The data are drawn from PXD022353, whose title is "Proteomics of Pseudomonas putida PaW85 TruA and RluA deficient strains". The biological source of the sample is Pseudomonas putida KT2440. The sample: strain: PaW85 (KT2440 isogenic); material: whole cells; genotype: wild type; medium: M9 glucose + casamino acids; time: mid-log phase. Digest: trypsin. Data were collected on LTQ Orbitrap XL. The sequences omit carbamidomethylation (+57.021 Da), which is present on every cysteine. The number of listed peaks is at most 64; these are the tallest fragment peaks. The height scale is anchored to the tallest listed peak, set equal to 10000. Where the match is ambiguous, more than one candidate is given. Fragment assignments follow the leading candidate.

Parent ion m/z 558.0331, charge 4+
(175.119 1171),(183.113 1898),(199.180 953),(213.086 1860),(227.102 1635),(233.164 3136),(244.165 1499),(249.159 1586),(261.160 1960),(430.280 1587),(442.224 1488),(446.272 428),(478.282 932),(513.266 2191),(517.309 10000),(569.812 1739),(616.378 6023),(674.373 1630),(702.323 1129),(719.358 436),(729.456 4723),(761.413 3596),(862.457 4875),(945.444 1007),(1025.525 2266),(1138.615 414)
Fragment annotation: 244.165 y2, 674.373 y7, 761.413 y8, 862.457 y9, 1025.525 y10, 513.266 y10^2, 1138.615 y11, 569.812 y11^2
Proposed sequence: EMGAEEALFILYTSGSTGKPK - highly likely, 90%
Modifications: none; Formula: C99H157N23O33S; Precursor mass error: -0.1 ppm; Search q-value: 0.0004; Protein match: Acetyl-coenzyme A synthetase 1 (acsA1, Q88EH6); Location: 252-272; Species: Pseudomonas putida